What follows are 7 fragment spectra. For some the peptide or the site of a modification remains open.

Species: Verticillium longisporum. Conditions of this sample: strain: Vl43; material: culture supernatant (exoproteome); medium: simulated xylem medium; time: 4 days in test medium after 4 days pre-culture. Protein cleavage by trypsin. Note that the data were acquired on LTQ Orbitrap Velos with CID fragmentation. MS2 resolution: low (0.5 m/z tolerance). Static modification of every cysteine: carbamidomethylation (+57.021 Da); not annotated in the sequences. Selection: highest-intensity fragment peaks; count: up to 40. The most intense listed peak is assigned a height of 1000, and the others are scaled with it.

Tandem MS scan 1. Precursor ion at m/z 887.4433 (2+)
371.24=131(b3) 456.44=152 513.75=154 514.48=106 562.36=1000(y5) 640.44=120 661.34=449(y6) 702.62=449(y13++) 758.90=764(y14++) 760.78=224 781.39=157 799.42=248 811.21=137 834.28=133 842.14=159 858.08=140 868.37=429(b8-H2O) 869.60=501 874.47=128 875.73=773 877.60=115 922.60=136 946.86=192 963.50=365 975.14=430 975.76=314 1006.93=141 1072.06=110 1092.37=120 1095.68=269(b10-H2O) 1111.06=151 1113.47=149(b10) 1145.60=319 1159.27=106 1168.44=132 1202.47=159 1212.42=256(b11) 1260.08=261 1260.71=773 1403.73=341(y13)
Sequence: AWIEN(+0.98)GITNIVGDNTR
How sure: tentative, 55%
Neutral mass: 1772.872 Da

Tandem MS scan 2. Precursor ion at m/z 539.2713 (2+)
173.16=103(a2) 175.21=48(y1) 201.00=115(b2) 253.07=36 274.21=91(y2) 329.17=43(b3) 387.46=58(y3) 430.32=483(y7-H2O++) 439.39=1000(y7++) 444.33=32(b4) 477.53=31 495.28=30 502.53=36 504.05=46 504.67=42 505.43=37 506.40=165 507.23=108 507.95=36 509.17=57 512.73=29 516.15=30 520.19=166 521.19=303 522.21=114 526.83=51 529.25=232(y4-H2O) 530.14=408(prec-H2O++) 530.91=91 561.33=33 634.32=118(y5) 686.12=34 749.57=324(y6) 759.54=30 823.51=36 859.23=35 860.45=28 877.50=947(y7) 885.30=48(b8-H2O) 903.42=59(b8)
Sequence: TVQDSCIVR
How sure: confident, 99%
Monoisotopic mass: 1076.5284 Da
Mass error: -0.4 ppm
Neutral mass: 1076.528 Da
Peptide ends: one end was not made by the enzyme

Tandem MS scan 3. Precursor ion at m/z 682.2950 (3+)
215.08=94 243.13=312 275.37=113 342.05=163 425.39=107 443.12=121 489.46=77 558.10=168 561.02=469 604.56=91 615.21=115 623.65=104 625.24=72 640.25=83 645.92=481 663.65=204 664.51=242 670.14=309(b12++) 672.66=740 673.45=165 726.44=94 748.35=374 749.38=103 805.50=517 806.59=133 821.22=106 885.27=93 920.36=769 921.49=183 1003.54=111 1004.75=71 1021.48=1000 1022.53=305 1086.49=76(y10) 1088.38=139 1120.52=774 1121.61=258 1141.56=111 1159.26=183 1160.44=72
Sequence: ASVQDACNIGYCTQN(+0.98)GGTK
How sure: doubtful, 35%
Neutral mass: 2043.863 Da

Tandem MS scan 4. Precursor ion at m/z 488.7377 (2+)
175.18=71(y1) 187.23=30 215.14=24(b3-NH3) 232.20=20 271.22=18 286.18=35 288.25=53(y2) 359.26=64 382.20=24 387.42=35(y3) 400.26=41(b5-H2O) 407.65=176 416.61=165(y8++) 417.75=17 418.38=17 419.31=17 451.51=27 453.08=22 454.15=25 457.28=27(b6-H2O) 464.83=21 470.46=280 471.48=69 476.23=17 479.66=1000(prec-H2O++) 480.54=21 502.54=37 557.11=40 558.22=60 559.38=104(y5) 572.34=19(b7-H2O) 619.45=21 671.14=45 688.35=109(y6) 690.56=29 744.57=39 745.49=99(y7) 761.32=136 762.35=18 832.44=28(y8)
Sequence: SGSGEGN(+0.98)VLR
How sure: confident, 98%
Monoisotopic mass: 975.4621 Da
Mass error: -1.3 ppm
Neutral mass: 975.461 Da

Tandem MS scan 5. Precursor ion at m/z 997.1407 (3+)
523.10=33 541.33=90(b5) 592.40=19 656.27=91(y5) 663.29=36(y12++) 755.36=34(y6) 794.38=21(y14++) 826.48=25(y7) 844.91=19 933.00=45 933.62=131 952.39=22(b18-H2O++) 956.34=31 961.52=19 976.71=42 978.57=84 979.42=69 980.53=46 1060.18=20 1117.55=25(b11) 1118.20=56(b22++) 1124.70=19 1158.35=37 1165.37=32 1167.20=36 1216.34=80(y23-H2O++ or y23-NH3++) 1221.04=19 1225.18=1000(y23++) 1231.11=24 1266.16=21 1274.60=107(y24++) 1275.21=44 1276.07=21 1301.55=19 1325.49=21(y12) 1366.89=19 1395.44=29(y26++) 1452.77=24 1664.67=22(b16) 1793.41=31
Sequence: TVQIVPGN(+0.98)GYSIATFDCPAGNAVSFQM(+15.99)K
How sure: leaning, 80%
Neutral mass: 2988.400 Da

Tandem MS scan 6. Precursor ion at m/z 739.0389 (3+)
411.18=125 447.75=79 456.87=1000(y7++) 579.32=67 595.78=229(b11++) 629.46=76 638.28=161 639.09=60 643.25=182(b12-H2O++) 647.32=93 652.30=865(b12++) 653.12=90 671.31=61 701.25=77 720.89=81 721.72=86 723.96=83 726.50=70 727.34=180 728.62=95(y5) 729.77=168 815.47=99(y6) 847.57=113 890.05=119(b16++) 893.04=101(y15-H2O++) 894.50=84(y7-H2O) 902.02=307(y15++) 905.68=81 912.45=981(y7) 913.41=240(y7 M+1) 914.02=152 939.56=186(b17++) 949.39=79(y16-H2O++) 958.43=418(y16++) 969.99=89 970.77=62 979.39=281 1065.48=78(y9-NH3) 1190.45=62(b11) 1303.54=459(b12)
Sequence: DAILPE(+14.02)HIDDGLPSQYVYR
How sure: tentative, 60%
Close rivals: DAILPEHID(+14.02)DGLPSQYVYR, doubtful, 15%; DAILPEHIDD(+14.02)GLPSQYVYR, doubtful, 15%
The site of the modification is ambiguous.
Neutral mass: 2214.095 Da

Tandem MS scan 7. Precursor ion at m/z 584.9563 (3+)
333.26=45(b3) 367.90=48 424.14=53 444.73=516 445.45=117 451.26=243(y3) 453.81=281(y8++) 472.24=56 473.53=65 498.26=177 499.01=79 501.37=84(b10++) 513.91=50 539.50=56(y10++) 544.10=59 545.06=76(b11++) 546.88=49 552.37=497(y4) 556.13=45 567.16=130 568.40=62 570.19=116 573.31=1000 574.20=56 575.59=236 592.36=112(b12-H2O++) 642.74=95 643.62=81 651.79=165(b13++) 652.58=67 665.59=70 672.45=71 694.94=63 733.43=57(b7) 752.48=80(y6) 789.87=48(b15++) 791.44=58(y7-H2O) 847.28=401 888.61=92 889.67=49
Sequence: KGFIDN(+0.98)GNPGSITFER
How sure: leaning, 80%
Close rivals: KGFIDNGN(+0.98)PGSITFER, doubtful, 5%
The site of the modification is ambiguous.
Neutral mass: 1751.847 Da